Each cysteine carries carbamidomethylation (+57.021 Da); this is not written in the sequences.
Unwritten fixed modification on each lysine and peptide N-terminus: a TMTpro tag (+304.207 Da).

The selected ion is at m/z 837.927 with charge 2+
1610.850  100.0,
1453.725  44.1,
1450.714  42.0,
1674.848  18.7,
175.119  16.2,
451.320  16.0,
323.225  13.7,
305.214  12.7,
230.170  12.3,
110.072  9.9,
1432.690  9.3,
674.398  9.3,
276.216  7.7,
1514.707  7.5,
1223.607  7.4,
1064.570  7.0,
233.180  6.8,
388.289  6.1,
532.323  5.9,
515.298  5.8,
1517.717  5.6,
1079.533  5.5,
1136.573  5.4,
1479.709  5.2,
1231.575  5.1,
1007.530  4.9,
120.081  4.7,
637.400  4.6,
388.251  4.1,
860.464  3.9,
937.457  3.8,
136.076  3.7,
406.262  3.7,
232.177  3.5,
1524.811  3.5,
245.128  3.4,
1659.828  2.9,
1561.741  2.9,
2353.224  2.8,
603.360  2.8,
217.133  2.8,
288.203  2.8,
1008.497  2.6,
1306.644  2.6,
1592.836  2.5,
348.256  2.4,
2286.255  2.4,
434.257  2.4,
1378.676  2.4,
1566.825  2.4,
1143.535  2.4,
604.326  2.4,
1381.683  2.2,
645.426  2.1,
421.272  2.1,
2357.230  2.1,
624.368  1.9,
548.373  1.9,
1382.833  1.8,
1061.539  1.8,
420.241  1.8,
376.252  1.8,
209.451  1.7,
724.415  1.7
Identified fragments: 120.081: immonium F, 175.119: y(1), 288.203: y(2), 305.214: intact tag, 515.298: y(4)-NH3, 532.323: y(4), 603.360: y(5), 604.326: b(3)-CH4SO, 674.398: y(6), 860.464: y(8), 937.457: b(6)-CH4SO, 1007.530: y(9), 1008.497: b(7)-CH4SO, 1079.533: b(8)-CH4SO, 1136.573: y(10), 1143.535: b(8), 1223.607: y(11), 1674.848: precursor
Peptide matches:
* M[+15.9949]SEFGEAAPFLR (0.90)
PTMs: oxidation on M1 | Formula: C69[13C]7H116N16[15N]2O22S | Monoisotopic mass: 1673.8408 Da | Explained intensity: 24% | Bond coverage: 9 of 11 | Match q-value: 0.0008 | Protein: Myosin heavy chain, cardiac muscle isoform isoform X3 (LOC103050634, A0A9F2QWV4) | Residues: 93-104 | Observed mass: 1673.839 Da | Peptide ends: one end was not made by the enzyme | Residues whose order the peaks leave open: G5-E6, P9-F10

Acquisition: Taxon: Python bivittatus. Sample conditions: material: heart ventricle tissue; mixed: pooled feeding timepoints (TMT multiplex). The sample was digested using trypsin. MS used: Q Exactive HF-X. Note that fragments of known charge are reported as if singly charged.